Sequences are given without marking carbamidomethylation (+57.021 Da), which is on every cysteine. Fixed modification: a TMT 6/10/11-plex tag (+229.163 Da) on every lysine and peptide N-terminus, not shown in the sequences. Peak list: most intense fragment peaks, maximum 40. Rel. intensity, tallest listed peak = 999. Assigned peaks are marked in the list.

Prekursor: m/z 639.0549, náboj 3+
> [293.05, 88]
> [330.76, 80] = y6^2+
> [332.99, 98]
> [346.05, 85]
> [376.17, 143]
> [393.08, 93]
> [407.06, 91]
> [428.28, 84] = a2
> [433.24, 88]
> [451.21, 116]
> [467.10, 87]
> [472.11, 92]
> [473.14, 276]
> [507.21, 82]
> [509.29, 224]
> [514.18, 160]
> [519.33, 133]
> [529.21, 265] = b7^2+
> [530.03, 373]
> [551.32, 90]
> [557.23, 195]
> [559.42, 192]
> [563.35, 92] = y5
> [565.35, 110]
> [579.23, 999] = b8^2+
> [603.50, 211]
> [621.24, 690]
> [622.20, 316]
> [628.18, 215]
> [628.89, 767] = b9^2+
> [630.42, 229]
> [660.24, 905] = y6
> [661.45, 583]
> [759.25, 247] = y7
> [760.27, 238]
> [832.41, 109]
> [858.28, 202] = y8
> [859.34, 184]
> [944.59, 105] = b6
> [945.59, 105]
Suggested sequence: LLPMFIIVVPGMISR
Assignment confidence: good
Competing matches: nothing close
Modifications: only the fixed ones; Precursor mass error: +1.4 ppm; Matched intensity: 40%; Bonds covered: 5 of 14; Source protein: Sodium/myo-inositol cotransporter (SLC5A3, P53794); Precursor neutral mass: 1914.143 Da; Order taken from the database: L1-I6, G11-R15

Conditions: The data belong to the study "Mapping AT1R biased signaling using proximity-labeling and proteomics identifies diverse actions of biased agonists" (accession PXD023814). The origin of the sample is Homo sapiens. Sample conditions: material: cells (streptavidin-enriched proximity-labeled proteins); genotype: doxycycline-inducible AT1R-APEX overexpression; extract: biotin-streptavidin enrichment; method: TMT multiplexed labeling, Orbitrap. The proteins underwent trypsin digestion. The method of fragmentation was CID. Fragment m/z values are accurate only to about 0.5.